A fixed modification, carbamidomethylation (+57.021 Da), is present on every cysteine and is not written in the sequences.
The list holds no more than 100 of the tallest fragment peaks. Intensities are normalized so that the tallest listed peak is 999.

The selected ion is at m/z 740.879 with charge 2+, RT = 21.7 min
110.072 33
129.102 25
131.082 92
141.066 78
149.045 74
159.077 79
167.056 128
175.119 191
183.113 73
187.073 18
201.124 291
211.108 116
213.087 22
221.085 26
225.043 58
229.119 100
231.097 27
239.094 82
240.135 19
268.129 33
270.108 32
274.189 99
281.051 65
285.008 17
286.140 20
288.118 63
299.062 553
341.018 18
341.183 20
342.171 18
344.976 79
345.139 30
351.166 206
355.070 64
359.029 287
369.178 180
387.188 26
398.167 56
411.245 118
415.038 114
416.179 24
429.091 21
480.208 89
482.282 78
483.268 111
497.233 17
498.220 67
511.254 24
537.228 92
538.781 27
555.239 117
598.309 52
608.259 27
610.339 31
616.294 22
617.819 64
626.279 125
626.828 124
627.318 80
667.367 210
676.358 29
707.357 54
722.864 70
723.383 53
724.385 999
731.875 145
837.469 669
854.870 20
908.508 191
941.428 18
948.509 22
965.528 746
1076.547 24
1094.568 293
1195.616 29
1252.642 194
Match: EVGTEGALGGQAHVR
Confidence: 99%
Modifications: none
Chemical formula: C61H101N21O22
Theoretical neutral mass: 1479.7430 Da
Explained intensity: 70%
Bonds covered: 14 of 14
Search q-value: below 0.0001
Taxon: Frankia alni
Fragment annotation:
  110.072 immonium H
  131.082 int GT-28
  141.066 int GT-18
  159.077 int GT
  175.119 y1
  187.073 int EG
  201.124 a2
  211.108 b2-18
  213.087 int TE-18
  229.119 b2
  231.097 int TE
  268.129 b3-18
  270.108 int GTE-18
  274.189 y2
  286.140 b3
  288.118 int GTE
  345.139 int GTEG
  369.178 b4-18
  387.188 b4
  411.245 y3
  482.282 y4
  483.268 y10^2
  498.220 b5-18
  538.781 y11-18^2
  555.239 b6-18
  598.309 y12^2
  610.339 y5
  617.819 y13-18^2
  626.279 b7-18
  626.828 y13^2
  667.367 y6
  676.358 y14^2
  707.357 y7-17
  724.385 y7
  731.875 parent-18^2
  837.469 y8
  908.508 y9
  948.509 y10-17
  965.528 y10
  1094.568 y11
  1195.616 y12
  1252.642 y13

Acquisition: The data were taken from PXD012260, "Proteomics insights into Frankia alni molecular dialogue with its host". The sample derives from Frankia alni ACN14a. Experimental condition: strain: ACN14a. The protein sample was treated with trypsin for digestion. Source instrument: Q Exactive.